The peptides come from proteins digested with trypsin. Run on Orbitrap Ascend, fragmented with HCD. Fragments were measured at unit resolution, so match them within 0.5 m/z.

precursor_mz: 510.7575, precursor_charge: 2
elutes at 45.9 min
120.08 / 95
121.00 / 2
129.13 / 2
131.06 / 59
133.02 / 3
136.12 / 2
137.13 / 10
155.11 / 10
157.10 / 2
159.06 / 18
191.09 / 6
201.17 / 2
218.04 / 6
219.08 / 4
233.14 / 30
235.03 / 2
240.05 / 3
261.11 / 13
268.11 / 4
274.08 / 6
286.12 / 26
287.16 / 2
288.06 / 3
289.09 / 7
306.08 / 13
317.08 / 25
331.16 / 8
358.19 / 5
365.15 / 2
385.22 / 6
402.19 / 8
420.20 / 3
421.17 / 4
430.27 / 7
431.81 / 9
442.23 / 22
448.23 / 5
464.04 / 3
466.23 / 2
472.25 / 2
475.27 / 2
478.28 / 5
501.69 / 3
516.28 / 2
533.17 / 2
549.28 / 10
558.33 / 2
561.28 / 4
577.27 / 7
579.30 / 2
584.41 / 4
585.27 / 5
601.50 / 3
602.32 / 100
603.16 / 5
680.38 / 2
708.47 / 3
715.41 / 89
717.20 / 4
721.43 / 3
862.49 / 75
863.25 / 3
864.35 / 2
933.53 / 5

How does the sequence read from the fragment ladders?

From precursor m/z 510.7575 and charge 2+, the neutral mass comes to 1019.500 Da.

From a start of water plus a proton (19.018), the y ions read from the C-terminal end:
y ion 155.11: +136.09 = a gap (residues unknown)
y ion 286.12: +131.01 = M
y ion 385.22: +99.10 = V
y ion 442.23: +57.01 = G
y ion 602.32: +160.09 = C(+57.02)
y ion 715.41: +113.09 = L/I
y ion 862.49: +147.08 = F
y ion 933.53: +71.04 = A
Final y -> MH+: 86.98 = S

b ladder as read from the N-terminus, with a proton (1.007) as the base:
b2 159.06: +158.05 = tentatively A + S, or G + T, order unknown
b3 306.08: +147.02 = F
b5 579.30: +273.22 = tentatively C(+57.02) + L/I, or S + W, order unknown

So far the sequence reads SAFLC(+57.02)GVM(136.09 Da), with masses in place of the unread parts. L = Leu or Ile.

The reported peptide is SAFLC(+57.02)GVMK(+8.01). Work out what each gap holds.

136.09: K(+8.01), 136.109 by calculation
Calculated mass 1019.502 Da; observed 1019.500 Da.

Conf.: 99%
Fragment assignments: 155.11 y1+; 286.12 y2+; 385.22 y3+; 442.23 y4+; 602.32 y5+; 715.41 y6+; 358.19 y6++; 862.49 y7+; 431.81 y7++; 933.53 y8+; 159.06 b2+; 306.08 b3+; 579.30 b5+; 137.13 y1-H2O+; 268.11 y2-H2O+; 585.27 y5-NH3+; 288.06 b3-H2O+; 402.19 b4-NH3+; 561.28 b5-H2O+; 131.06 a2+; 501.69 parent-H2O++; 120.08 imm(F); 603.16 y5+ isotope